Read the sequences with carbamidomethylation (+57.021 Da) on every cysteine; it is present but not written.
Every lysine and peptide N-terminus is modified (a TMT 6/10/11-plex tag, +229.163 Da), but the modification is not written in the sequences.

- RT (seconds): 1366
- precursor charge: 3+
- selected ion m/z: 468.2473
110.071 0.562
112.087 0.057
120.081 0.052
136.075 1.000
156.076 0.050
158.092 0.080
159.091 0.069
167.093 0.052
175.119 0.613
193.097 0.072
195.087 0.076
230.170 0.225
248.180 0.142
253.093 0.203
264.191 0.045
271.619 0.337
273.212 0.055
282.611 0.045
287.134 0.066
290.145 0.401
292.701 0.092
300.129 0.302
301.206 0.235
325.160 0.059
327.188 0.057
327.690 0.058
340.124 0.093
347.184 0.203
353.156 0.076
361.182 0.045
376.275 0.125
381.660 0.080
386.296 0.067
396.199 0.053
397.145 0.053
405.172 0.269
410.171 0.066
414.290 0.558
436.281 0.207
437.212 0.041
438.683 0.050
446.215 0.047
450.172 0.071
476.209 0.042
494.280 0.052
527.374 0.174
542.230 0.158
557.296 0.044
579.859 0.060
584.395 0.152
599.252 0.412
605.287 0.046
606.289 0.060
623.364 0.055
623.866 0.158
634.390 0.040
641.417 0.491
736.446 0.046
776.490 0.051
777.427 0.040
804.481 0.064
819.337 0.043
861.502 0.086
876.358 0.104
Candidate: ALLGGYGHDDR
Match probability: 0.99
Modified residues: only the fixed ones; Theoretical neutral mass: 1401.7204 Da; Intensity explained: 74%; Bond coverage: 10 of 10
Peak assignments:
136.075,Imm-Y
175.119,y1
110.071,Imm-H
414.290,b2
641.417,b5
599.252,y5
290.145,y2
271.619,y4++
300.129,y5++
405.172,y3
301.206,b1
230.170,tag ion
253.093,HD internal
527.374,b3
542.230,y4
584.395,b4
876.358,y8
861.502,b7
158.092,y1-NH3
381.660,y6++
195.087,GH internal
386.296,a2
410.171,y7++
804.481,b6
112.087,Imm-R-NH3
273.212,a1
167.093,GH-CO internal
776.490,a6
438.683,y8++
557.296,b9++
819.337,y7

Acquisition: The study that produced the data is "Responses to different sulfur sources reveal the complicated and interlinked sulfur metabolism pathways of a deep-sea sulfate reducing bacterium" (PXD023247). Species sampled: Oceanidesulfovibrio marinus. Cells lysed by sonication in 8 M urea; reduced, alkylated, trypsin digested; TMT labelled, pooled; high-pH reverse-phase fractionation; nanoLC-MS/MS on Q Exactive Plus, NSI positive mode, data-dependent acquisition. Recorded for this sample: run type: fraction series; strain: CS1; material: cells. For digestion, trypsin was used. Data were collected with HCD fragmentation on Q Exactive Plus.